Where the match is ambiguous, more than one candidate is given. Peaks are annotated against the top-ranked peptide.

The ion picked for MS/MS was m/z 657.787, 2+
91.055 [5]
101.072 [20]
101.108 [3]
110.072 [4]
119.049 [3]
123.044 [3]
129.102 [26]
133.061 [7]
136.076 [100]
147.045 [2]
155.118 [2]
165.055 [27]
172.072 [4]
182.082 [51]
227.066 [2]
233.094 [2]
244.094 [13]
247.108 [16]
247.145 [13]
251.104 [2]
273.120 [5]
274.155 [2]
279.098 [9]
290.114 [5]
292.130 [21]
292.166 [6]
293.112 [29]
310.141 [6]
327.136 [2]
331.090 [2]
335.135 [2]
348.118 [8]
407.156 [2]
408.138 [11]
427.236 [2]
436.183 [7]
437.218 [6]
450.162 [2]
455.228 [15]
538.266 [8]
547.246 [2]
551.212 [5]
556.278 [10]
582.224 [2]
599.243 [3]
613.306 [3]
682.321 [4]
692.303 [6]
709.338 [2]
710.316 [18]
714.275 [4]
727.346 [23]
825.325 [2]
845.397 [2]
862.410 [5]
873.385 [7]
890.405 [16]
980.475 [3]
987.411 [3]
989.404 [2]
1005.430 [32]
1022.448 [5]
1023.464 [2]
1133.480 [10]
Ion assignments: [(101.072, "imm Q"), (101.108, "a1"), (136.076, "imm Y"), (172.072, "int. GN"), (182.082, "y1"), (244.094, "int. DQ"), (251.104, "int. YD-CO"), (273.120, "int. TGN"), (274.155, "b2-H2O"), (279.098, "int. YD"), (292.130, "y2-H2O"), (292.166, "b2"), (293.112, "y2-NH3"), (310.141, "y2"), (327.136, "int. YY"), (335.135, "int. GNY"), (407.156, "y3-H2O"), (408.138, "y3-NH3"), (427.236, "a3"), (436.183, "int. YTGN"), (437.218, "b3-H2O"), (450.162, "int. GNYD"), (455.228, "b3"), (538.266, "b4-H2O"), (556.278, "b4"), (613.306, "b5"), (709.338, "b6-H2O"), (710.316, "b6-NH3"), (727.346, "b6"), (862.410, "a7"), (873.385, "b7-NH3"), (890.405, "b7"), (987.411, "b8-H2O"), (1005.430, "b8"), (1133.480, "b9")]
ID: KYYTGNYDQY (99%)
PTMs: none
Formula: C61H79N13O20
Cleavages seen: 8 of 9
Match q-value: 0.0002
Order not fixed by the main ion series: K1-Y2

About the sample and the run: The specimen is from Homo sapiens. Conditions of this sample: extract: MHC class I immunoprecipitated peptides. Sample preparation did not include digestion with a protease. What were the spectra measured on? orbitrap.